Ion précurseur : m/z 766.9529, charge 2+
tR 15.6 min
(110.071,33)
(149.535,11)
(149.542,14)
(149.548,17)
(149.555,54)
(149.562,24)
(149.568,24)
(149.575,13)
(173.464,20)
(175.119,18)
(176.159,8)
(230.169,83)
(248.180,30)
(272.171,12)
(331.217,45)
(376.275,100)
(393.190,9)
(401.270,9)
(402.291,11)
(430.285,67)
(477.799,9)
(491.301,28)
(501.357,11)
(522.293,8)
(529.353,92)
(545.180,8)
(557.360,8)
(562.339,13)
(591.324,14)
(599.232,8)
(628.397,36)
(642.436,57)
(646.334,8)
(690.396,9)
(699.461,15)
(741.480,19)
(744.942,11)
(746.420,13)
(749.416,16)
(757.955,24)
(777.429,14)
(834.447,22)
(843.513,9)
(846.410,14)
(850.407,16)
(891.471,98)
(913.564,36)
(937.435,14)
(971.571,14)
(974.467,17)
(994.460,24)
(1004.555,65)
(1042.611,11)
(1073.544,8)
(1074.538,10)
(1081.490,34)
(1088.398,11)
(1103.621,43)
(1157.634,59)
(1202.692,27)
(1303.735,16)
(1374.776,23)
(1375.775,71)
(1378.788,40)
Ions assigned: whole tag 230.169; b(1) 331.217; y(1) 376.275; a(2) 402.291; b(2) 430.285; y(2) 491.301; a(3) 501.357; b(3) 529.353; y(3) 562.339; b(4) 642.436; y(4) 690.396; b(5) 699.461; prec-18^2+ 757.955; y(5) 777.429; y(6) 834.447; b(7) 843.513; y(7) 891.471; b(8) 971.571; y(8) 1004.555; b(9) 1042.611; y(9) 1103.621; b(10) 1157.634; y(10) 1202.692
Putative peptide: (tmt)-TVVIGGSQAN(deam)K(tmt)
Posterior probability: 0.99
Precursor error: -4.1 ppm | Share of listed intensity explained: 54% | Backbone bonds with an ion: 10 of 10 | Species: Chaetomium thermophilum | Measured neutral mass: 1531.891 Da

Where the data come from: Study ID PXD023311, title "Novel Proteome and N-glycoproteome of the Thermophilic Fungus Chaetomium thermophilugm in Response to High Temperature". Taxon: Thermochaetoides thermophila. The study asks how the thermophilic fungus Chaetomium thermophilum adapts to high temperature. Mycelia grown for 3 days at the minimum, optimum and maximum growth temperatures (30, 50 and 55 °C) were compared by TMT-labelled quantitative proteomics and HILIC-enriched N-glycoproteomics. The sample: strain: CGMCC 3.17990; material: mycelium; medium: CCM medium; time: 3 days growth; temperature: 30, 50 and 55 °C mixed in one TMT set; fraction: 6. Cleaved with trypsin. The spectra come from Q Exactive Plus, and fragmentation was by HCD.